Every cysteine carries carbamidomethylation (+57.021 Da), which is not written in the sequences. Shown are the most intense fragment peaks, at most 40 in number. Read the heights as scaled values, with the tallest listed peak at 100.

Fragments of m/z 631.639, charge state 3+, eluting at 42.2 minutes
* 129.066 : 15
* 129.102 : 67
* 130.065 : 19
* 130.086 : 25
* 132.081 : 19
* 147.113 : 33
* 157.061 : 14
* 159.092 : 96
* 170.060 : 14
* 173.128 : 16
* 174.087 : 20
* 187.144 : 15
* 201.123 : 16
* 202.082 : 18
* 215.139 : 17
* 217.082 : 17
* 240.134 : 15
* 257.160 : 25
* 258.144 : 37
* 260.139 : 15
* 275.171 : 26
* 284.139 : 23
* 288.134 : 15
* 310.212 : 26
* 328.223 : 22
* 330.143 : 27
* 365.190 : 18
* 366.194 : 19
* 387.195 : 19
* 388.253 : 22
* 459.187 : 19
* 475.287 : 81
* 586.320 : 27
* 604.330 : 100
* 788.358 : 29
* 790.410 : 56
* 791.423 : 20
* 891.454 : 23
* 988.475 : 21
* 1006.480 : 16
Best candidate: [Carbamyl]-N[Deamidated]SKWVEVDTWESLQK
Certainty: good, 95%
Organism: Homo sapiens
Neutral mass: 1891.895 Da
Matched peaks:
* 129.066 : 15 <n/a>
* 129.102 : 67 <y1-H2O>
* 130.065 : 19 <n/a>
* 130.086 : 25 <y1-NH3>
* 132.081 : 19 <n/a>
* 147.113 : 33 <y1>
* 157.061 : 14 <n/a>
* 159.092 : 96 <imm. W>
* 170.060 : 14 <n/a>
* 173.128 : 16 <internal-SL-CO>
* 174.087 : 20 <n/a>
* 187.144 : 15 <n/a>
* 201.123 : 16 <internal-SL>
* 202.082 : 18 <n/a>
* 215.139 : 17 <n/a>
* 217.082 : 17 <internal-DT>
* 240.134 : 15 <n/a>
* 257.160 : 25 <y2-H2O>
* 258.144 : 37 <y2-NH3>
* 260.139 : 15 <internal-TW-CO>
* 275.171 : 26 <y2>
* 284.139 : 23 <n/a>
* 288.134 : 15 <internal-TW>
* 310.212 : 26 <n/a>
* 328.223 : 22 <n/a>
* 330.143 : 27 <n/a>
* 365.190 : 18 <n/a>
* 366.194 : 19 <n/a>
* 387.195 : 19 <y6-NH3 2+>
* 388.253 : 22 <y3>
* 459.187 : 19 <n/a>
* 475.287 : 81 <y4>
* 586.320 : 27 <y5-H2O>
* 604.330 : 100 <y5>
* 788.358 : 29 <b6>
* 790.410 : 56 <y6>
* 791.423 : 20 <n/a>
* 891.454 : 23 <y7>
* 988.475 : 21 <y8-H2O>
* 1006.480 : 16 <y8>

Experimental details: The biological material was derived from Homo sapiens. Protease: trypsin. Fragmentation by HCD.